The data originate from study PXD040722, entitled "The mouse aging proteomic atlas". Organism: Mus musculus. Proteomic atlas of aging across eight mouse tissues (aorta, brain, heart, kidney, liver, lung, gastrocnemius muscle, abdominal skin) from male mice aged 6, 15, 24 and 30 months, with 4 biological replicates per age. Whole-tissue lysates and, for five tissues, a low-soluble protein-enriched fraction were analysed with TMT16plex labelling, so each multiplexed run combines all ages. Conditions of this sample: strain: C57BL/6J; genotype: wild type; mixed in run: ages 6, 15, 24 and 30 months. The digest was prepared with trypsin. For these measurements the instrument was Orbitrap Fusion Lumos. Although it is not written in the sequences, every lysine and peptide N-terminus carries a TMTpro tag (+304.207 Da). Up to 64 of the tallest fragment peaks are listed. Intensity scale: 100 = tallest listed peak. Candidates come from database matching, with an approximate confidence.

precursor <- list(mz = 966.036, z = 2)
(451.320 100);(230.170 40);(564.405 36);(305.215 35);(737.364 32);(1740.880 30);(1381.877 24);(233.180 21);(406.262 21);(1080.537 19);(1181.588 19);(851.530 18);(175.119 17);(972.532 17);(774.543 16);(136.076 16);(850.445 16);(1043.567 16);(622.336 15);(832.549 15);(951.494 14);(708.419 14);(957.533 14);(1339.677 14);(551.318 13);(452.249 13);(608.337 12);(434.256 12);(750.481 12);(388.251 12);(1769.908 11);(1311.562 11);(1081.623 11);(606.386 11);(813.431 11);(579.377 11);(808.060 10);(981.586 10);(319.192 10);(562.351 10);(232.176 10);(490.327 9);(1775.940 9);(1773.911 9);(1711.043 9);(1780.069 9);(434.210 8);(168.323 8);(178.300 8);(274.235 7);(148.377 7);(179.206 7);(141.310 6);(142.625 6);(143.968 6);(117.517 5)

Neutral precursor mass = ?
1930.057 Da, i.e. (m/z − 1.00728) × 2.

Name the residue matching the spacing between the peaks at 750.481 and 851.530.
The gap equals 101.049 and corresponds to threonine (T), which has a residue mass of 101.048.

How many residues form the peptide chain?
It contains 11 residues.

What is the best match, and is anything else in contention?
TTDDLTETWLK
Estimated probability: 0.99

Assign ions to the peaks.
451.320 y1
564.405 y2
305.215 whole tag
737.364 b4
406.262 b1
1080.537 b7
1181.588 b8
851.530 y4
850.445 b5
622.336 b3
951.494 b6
750.481 y3
1081.623 y6

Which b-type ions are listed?
b1, b3, b4, b5, b6, b7 and b8.

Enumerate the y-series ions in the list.
y1, y2, y3, y4 and y6.

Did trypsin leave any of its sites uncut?
None.